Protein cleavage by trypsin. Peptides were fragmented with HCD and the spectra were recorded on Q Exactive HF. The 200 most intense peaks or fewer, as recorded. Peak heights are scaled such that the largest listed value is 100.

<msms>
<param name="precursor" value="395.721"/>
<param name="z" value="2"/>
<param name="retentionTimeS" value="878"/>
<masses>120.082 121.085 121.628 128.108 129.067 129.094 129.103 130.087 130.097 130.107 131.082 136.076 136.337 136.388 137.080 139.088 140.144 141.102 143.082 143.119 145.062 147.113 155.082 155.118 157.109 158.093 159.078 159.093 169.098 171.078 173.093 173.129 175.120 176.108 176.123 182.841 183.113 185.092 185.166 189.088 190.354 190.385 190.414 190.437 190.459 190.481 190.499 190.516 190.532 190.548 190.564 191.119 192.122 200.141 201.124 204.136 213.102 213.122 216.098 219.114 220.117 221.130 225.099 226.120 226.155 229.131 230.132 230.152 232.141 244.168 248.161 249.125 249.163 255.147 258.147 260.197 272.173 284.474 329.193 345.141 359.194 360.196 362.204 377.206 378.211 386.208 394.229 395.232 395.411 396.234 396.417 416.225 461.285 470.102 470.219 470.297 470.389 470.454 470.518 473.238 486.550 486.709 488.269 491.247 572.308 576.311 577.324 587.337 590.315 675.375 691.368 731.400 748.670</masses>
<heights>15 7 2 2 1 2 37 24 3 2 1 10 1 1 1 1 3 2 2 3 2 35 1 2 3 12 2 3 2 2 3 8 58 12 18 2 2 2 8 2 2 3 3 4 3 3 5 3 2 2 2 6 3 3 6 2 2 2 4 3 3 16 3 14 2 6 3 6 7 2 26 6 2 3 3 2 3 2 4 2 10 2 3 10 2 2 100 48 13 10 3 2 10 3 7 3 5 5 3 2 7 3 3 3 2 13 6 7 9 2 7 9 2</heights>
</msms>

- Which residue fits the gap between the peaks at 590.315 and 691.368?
  The gap is 101.053, which matches threonine (T), residue mass 101.048.

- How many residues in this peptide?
  Residues: 7.

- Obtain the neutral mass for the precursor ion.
  It is 789.427 Da, since (m/z − 1.00728) × 2 gives that value.

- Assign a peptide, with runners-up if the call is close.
  VTVENTK, very high, 99%

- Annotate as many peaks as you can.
  y(1)-H2O 129.103 | y(1) 147.113 | y(2) 248.161 | y(1)-NH3 130.087 | y(5) 590.315 | a(2) 173.129 | y(6) 691.368 | y(2)-H2O 230.152 | b(2) 201.124 | y(4) 491.247 | y(3) 362.204 | b(2)-H2O 183.113 | y(4)-H2O 473.238 | y(5)-H2O 572.308 | ENT internal 345.141 | y(2) M+1 249.163 | y(1)-H2O M+1 130.107

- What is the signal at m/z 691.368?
  mz=691.368; ion=y(6); description=the last 6 residues (TVENTK), charge 1+

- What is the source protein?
  Zinc finger CCCH domain-containing protein 13 (ZC3H13, Q5T200), residues 8 to 14.